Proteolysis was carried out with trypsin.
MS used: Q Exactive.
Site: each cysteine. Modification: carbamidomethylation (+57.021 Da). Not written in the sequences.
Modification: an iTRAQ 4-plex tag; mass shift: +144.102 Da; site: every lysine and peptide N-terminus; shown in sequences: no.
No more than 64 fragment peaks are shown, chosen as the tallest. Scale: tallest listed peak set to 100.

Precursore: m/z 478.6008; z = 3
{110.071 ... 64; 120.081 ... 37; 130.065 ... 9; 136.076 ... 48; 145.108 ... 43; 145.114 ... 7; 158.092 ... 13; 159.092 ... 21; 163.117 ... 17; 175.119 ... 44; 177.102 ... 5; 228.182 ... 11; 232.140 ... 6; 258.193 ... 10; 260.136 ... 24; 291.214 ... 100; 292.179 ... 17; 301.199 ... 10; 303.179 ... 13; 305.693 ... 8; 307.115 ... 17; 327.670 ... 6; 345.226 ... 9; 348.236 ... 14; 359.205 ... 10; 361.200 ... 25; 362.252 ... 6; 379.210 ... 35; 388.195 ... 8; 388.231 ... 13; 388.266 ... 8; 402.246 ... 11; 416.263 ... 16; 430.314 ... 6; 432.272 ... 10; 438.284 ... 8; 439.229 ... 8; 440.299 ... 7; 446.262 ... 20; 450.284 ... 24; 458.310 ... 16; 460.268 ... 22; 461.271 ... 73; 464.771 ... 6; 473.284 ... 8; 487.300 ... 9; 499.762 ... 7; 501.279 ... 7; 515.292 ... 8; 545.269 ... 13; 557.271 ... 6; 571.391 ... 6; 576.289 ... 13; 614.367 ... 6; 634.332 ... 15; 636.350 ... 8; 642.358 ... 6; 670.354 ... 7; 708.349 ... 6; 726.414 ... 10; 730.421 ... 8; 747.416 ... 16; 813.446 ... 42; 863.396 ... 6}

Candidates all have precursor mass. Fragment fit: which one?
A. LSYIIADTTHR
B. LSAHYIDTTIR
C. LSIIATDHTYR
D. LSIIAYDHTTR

LSIIATDHTYR (C). How many b and y ions does each candidate match? 3 for A, 4 for B, 8 for C and 6 for D.

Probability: 0.99
What each peak is: 110.071 imm(H); 136.076 imm(Y); 145.108 intact tag; 158.092 y(1)-NH3; 175.119 y(1); 258.193 b(1); 345.226 b(2); 430.314 a(3); 439.229 y(3); 440.299 b(3)-H2O; 458.310 b(3); 571.391 b(4); 576.289 y(4); 863.396 y(7)